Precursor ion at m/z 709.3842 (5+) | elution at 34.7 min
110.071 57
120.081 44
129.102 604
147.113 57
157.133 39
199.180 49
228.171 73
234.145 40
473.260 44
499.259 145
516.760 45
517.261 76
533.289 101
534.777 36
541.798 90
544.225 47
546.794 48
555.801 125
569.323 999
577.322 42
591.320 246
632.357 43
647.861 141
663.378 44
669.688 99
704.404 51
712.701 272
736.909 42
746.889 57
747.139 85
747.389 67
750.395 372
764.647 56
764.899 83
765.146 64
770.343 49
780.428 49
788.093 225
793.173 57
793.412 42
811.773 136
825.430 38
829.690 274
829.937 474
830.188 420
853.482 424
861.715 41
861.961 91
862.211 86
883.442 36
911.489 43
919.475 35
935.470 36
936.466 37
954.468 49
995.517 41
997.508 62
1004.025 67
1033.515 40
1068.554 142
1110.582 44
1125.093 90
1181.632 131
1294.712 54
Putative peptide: VKFIAHDADLALLEADDPRPFKGIRPFEFSK (fairly high, 90%)
PTMs: none | Molecular formula: C165H252N42O45 | Theoretical neutral mass: 3541.8722 Da | Precursor mass error: +3.5 ppm | Intensity explained: 63% | Cleavages seen: 13 of 30 | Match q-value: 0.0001 | From protein: 2-alkenal reductase (Amuc_0669, B2UPX1) | Measured neutral mass: 3541.885 Da | Residues the ladder does not order: V1-K2, F3-A5, H6-D7, A8-D9, A15-D16, P18-F29
Peak annotations: 110.071 [imm H]; 120.081 [imm F]; 129.102 [y1-18]; 147.113 [y1]; 228.171 [b2]; 234.145 [y2]; 499.259 [b9^2]; 546.794 [b10-18^2]; 555.801 [b10^2]; 569.323 [y14^3]; 591.320 [b11^2]; 647.861 [b12^2]; 669.688 [y17^3]; 704.404 [b13^2]; 712.701 [y18^3]; 750.395 [y19^3]; 788.093 [y20^3]; 811.773 [y21^3]; 853.482 [y14^2]; 861.961 [b16^2]; 911.489 [y24^3]; 919.475 [b17^2]; 995.517 [y26^3]; 997.508 [b9]; 1004.025 [y17^2]; 1068.554 [y18^2]; 1125.093 [y19^2]; 1181.632 [b11]; 1294.712 [b12]

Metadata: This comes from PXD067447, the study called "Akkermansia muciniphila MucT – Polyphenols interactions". Species sampled: Akkermansia muciniphila ATCC BAA-835. Experimental condition: strain: MucT (ATCC BAA-835); material: cells; medium: basal medium; treatment: vehicle control; time: 12 h. The enzyme used for digestion was trypsin. Instrument: Orbitrap Exploris 480, HCD.